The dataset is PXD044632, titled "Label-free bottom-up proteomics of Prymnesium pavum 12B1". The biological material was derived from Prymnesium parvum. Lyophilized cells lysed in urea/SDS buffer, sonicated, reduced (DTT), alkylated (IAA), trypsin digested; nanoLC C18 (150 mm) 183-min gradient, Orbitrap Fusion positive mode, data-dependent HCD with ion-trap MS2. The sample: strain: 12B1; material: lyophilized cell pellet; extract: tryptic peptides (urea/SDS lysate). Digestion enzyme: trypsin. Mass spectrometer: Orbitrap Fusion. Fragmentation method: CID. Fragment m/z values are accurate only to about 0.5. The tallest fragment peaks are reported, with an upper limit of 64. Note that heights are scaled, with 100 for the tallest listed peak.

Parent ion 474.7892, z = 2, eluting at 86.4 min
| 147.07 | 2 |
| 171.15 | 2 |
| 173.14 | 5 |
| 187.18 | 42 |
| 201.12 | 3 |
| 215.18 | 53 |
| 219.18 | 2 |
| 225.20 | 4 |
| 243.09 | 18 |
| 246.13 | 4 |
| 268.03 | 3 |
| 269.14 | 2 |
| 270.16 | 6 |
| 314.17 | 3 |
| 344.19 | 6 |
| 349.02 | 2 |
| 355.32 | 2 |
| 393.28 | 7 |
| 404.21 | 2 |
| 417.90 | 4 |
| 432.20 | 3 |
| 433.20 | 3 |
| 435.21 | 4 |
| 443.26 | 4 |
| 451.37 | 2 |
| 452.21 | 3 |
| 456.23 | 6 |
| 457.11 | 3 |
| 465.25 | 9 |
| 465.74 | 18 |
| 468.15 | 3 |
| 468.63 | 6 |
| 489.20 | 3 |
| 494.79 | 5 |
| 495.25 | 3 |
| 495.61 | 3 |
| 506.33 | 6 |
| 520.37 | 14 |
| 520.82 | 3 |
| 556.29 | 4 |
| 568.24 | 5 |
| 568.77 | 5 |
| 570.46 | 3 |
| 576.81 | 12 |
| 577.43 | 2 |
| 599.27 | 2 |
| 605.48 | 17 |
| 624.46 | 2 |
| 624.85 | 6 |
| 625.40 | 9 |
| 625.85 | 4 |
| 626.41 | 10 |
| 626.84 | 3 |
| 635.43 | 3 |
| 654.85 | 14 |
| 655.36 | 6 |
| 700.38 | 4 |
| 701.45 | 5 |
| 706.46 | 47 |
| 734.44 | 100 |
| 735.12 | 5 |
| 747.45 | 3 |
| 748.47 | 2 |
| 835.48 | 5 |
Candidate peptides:
1) TLEVLFVK (prob. 99%)
Precursor error: -5.6 ppm | Intensity explained: 48% | Cleavages seen: 6 of 7 | Taxon: Prymnesium parvum | Neutral mass: 947.564 Da
Peak identities:
ion	m/z
y6	734.44
b2	215.18
a2	187.18
p-H2O++	465.74
y5	605.48
y3	393.28
y4	506.33
b3	344.19
b4	443.26
b5	556.29
y2	246.13
y1	147.07